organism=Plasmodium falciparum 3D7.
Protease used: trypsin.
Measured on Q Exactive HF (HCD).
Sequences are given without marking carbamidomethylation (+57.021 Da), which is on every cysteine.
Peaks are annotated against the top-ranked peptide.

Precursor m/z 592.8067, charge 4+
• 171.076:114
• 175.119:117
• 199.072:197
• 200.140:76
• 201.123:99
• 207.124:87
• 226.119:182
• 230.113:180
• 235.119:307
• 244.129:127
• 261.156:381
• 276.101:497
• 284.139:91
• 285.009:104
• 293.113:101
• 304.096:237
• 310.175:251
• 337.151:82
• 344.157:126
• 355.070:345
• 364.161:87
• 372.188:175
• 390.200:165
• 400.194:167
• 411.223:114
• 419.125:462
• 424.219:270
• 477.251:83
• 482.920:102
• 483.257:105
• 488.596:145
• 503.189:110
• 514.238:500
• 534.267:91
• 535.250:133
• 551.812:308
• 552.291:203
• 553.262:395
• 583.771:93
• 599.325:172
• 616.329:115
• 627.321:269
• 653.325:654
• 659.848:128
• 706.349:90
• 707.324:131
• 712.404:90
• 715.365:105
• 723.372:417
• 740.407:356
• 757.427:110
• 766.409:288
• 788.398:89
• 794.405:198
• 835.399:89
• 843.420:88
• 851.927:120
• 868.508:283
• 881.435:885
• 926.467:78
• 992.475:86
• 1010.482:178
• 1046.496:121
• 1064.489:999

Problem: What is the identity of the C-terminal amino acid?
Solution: Lysine, i.e. K.

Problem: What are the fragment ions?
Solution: y2 +NK at 261.156, y3 +E at 390.200, y4 +Y at 553.262, y6 +GL at 723.372, y7 +A at 794.405, b3 +RNE at 400.194, b4 +N at 514.238, b5 +I at 627.321, b6 +L at 740.407, b7 +K at 868.508, b9++ +PH at 551.812, b10++ +E at 616.329, b10+++ at 411.223, b11++ +S at 659.848, b12+++ +Q at 482.920, b15++ +QAG at 851.927, y2-NH3 at 244.129, y3-H2O at 372.188, y4-H2O at 535.250, y6-NH3 at 706.349, b12-NH3++ at 715.365, b15-NH3++ at 843.420, a5 at 599.325, int SQQ at 344.157, int PHE at 364.161, b12+++ isotope at 483.257

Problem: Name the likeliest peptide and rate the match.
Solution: RNENILKPHESQQAGLYENK - 99%